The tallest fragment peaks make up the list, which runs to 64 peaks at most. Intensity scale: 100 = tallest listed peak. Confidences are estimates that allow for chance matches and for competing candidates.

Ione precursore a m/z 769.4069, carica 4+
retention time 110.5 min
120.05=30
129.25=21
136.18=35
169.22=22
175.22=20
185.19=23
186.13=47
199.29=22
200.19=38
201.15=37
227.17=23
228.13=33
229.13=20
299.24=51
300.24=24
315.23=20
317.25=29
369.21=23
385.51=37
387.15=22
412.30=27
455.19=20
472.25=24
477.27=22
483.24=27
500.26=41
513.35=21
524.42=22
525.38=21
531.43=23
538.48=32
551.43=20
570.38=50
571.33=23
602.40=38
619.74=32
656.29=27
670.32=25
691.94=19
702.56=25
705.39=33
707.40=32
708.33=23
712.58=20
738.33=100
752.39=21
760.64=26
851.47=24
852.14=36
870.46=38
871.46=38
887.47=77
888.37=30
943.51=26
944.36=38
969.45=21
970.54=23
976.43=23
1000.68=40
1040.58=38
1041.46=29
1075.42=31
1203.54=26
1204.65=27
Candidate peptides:
1. ANSNIC[Carbamidomethyl]TSQVLLAN[Deamidated]IASLYAVYHGPVGLK (prob. 70%)
2. ANSNIC[Carbamidomethyl]TSQVLLANIASLYAVYHGPVGLK at M+1 (prob. 10%)
3. anything else (prob. 20%)
A deamidated peptide is hard to tell from a heavier isotope of the unmodified one.
Peak labels (best match):
136.18 → immonium Y
186.13 → b2
299.24 → y3-H2O
317.25 → y3
369.21 → b4-H2O
387.15 → b4
472.25 → a5
483.24 → b5-NH3
500.26 → b5
513.35 → y5
570.38 → y6
571.33 → y6+i
602.40 → y11^2
702.56 → y13^2
707.40 → y7
738.33 → y14^2
852.14 → y16^2
870.46 → y8
887.47 → y17^2
944.36 → y18^2
969.45 → y9
976.43 → b9
1000.68 → y19^2
1040.58 → y10
1041.46 → y10+i
1075.42 → b10
1203.54 → y11

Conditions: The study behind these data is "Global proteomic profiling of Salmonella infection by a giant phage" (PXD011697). organism=Salmonella phage SPN3US. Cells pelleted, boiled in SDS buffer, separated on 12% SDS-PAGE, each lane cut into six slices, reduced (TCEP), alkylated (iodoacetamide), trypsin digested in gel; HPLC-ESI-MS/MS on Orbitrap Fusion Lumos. Conditions of this sample: material: cells; medium: M9CA medium with glucose. The protease here was trypsin. Instrument: Orbitrap Fusion Lumos. Low-resolution MS/MS; allow 0.5 m/z on fragment masses.